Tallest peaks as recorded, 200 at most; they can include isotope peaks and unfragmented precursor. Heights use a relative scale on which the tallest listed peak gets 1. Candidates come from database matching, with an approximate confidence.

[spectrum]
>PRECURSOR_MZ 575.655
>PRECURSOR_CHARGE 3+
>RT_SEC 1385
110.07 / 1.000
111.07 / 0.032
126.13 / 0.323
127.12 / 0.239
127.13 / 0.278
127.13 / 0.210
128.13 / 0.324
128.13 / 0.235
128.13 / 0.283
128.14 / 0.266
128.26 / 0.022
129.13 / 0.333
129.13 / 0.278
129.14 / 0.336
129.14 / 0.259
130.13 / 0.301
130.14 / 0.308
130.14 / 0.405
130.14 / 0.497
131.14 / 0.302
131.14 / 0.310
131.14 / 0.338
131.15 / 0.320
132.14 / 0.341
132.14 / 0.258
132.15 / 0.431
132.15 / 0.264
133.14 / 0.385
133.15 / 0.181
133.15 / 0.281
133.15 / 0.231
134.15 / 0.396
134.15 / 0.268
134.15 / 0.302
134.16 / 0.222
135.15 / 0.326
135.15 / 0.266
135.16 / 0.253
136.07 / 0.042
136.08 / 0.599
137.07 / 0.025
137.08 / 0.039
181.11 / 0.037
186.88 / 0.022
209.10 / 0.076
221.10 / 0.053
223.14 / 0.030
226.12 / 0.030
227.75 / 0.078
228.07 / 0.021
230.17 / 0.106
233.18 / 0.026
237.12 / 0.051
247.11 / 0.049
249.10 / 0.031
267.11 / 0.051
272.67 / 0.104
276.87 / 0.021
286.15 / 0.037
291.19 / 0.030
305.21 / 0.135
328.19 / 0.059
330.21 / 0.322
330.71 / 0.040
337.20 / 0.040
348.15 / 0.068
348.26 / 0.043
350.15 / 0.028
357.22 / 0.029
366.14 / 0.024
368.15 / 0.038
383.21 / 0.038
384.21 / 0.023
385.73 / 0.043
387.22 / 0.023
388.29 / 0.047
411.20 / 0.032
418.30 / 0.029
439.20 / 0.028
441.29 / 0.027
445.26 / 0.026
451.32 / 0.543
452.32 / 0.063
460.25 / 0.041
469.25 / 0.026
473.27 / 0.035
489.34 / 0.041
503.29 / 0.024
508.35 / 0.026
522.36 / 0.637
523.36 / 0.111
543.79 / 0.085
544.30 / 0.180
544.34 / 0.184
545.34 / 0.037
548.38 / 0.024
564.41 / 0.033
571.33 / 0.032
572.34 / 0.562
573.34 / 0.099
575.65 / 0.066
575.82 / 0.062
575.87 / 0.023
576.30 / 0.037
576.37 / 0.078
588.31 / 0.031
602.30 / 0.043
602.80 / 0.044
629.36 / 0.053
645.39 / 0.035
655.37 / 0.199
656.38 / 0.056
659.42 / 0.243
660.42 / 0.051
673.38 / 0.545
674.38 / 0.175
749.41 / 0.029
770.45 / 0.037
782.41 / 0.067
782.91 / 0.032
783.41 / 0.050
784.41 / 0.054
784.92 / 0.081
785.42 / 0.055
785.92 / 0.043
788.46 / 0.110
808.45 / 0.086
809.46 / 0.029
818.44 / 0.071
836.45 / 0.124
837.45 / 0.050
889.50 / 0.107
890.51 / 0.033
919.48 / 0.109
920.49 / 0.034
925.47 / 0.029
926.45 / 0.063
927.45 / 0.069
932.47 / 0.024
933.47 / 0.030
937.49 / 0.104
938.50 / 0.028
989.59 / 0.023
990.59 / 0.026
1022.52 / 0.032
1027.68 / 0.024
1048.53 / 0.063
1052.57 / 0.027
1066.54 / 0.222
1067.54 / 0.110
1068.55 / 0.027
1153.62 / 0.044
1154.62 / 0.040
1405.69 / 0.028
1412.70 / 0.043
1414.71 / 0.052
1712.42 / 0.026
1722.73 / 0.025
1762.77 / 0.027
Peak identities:
y(1)	451.32
y(2)	522.36
y(3)	659.42
y(3)^2+	330.21
y(4)	788.46
y(5)	889.50
y(5)^2+	445.26
y(6)	1052.57
y(7)	1153.62
b(2)	473.27
b(3)	572.34
b(4)	673.38
b(5)	836.45
b(6)	937.49
b(7)	1066.54
b(8)^2+	602.30
y(4)-H2O	770.45
y(4)-H2O^2+	385.73
b(4)-H2O	655.37
b(5)-H2O	818.44
b(6)-H2O	919.48
b(7)-H2O	1048.53
a(3)	544.34
a(4)	645.39
a(5)	808.45
precursor^3+	575.65
internal HA-CO	181.11
internal HA	209.10
internal EH-H2O	249.10
internal EH	267.11
internal TEH-H2O	350.15
internal TEH	368.15
internal TEHA	439.20
imm H	110.07
imm Y	136.08
intact tag	305.21
tag reporter	126.13
tag reporter	127.12
tag reporter	127.13
tag reporter	127.13
tag reporter	128.13
tag reporter	128.13
tag reporter	128.13
tag reporter	128.14
tag reporter	129.13
tag reporter	129.13
tag reporter	129.14
tag reporter	129.14
tag reporter	130.13
tag reporter	130.14
tag reporter	130.14
tag reporter	130.14
tag reporter	131.14
tag reporter	131.14
tag reporter	131.14
tag reporter	131.15
tag reporter	132.14
tag reporter	132.14
tag reporter	132.15
tag reporter	132.15
tag reporter	133.14
tag reporter	133.15
tag reporter	133.15
tag reporter	133.15
tag reporter	134.15
tag reporter	134.15
tag reporter	134.15
tag reporter	134.16
tag reporter	135.15
tag reporter	135.15
tag reporter	135.16
imm H isotope	111.07
imm Y isotope	137.08
y(3)^2+ isotope	330.71
y(1) isotope	452.32
y(2) isotope	523.36
a(3) isotope	545.34
b(3) isotope	573.34
b(8)^2+ isotope	602.80
b(4)-H2O isotope	656.38
y(3) isotope	660.42
b(4) isotope	674.38
a(5) isotope	809.46
b(5) isotope	837.45
y(5) isotope	890.51
b(6)-H2O isotope	920.49
b(6) isotope	938.50
b(7) isotope	1067.54
b(7) 2nd isotope	1068.55
y(7) isotope	1154.62
Peptide: [TMTpro]-D[Dehydrated]AVTYTEHAK[TMTpro]
Confidence: probable, 90%
Modifications: a TMTpro tag on the N-terminus, dehydration on D1 and a TMTpro tag on K10; Explained intensity: 86%; Cleavages seen: 8 of 9; Organism: Homo sapiens; Measured neutral mass: 1723.943 Da; Residues whose order the peaks leave open: D1-A2

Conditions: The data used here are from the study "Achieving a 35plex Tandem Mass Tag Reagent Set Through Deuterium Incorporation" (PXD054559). This one is from Homo sapiens. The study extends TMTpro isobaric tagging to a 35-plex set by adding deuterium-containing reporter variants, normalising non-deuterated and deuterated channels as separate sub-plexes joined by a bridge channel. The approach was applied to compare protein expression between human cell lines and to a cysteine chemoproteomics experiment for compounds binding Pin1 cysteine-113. Sample conditions: material: cells. Protease for the digest: trypsin. Fragmentation used: HCD.